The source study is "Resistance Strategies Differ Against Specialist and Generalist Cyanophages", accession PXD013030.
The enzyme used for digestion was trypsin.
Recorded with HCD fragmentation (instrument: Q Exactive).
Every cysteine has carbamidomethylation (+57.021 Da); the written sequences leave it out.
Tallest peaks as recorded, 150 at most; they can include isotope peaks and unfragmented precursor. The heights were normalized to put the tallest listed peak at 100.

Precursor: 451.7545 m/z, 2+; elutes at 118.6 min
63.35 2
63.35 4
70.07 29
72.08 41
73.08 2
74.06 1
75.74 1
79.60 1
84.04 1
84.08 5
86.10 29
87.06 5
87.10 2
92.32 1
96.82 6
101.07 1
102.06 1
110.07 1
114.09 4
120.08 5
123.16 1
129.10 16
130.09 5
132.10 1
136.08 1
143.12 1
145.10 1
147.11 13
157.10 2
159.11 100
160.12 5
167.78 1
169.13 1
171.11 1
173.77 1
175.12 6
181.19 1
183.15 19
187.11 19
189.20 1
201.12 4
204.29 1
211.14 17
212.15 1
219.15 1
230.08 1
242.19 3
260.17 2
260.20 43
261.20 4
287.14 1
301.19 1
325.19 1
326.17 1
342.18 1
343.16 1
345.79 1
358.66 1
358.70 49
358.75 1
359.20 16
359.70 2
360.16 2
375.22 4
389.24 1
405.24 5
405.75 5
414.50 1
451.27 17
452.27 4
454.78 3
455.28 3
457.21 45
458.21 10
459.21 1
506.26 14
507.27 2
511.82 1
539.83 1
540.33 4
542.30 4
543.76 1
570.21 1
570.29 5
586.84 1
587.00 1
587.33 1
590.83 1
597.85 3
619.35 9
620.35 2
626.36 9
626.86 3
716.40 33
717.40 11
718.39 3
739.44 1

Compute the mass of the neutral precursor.
901.494 Da, where the mass equals 2 times (m/z − 1.00728).

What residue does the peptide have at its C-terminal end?
K, lysine.

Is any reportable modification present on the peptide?
No, there is none to report.

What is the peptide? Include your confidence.
SVPLMDIK - 99%

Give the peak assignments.
70.07,imm P
72.08,imm V
73.08,imm V isotope
84.08,imm K-NH3
86.10,imm L/I
87.10,imm L/I isotope
129.10,y1-H2O
130.09,y1-NH3
147.11,y1
159.11,a2
160.12,a2 isotope
183.15,int PL-CO
187.11,b2
211.14,int PL
212.15,int PL isotope
242.19,y2-H2O
260.20,y2
261.20,y2 isotope
342.18,int PLM
358.70,y6 2+
359.20,y6 2+ isotope
359.70,y6 2+ 2nd isotope
360.16,int LMD
375.22,y3
457.21,int PLMD
458.21,int PLMD isotope
459.21,int PLMD 2nd isotope
506.26,y4
507.27,y4 isotope
619.35,y5
716.40,y6
717.40,y6 isotope

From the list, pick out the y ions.
y1, y2, y3, y4, y5 and y6.